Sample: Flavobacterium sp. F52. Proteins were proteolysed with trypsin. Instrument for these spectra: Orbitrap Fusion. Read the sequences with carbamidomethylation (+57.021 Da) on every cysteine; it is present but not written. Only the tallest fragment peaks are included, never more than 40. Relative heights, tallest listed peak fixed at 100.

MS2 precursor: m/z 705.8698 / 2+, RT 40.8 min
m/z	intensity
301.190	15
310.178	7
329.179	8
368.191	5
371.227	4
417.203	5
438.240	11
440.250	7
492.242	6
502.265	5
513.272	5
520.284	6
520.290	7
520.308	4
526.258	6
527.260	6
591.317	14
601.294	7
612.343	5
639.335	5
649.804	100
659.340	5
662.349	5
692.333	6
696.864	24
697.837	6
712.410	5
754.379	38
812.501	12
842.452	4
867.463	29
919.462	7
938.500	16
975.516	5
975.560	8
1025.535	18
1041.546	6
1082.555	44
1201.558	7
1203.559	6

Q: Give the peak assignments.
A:
ion	m/z
y4	520.284
y5 +A	591.317
y6 +Y	754.379
y7 +L	867.463
y8 +A	938.500
y9 +S	1025.535
y9^2	513.272
y10 +G	1082.555
b4	329.179
y4-H2O	502.265
b5-H2O	368.191
b7-H2O	526.258
a4	301.190
precursor-H2O^2	696.864

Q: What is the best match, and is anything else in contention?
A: GTGLGSALYAEIMK
How sure: 99%

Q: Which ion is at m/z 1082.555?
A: The signal at m/z 1082.555 corresponds to y10, namely the last 10 residues (GSALYAEIMK), charge 1+.

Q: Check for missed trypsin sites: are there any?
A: Missed cleavages: none.

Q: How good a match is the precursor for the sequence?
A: Since the calculated m/z is 705.8685, the error works out to +1.8 ppm.

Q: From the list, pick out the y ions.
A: y4, y5, y6, y7, y8, y9 and y10.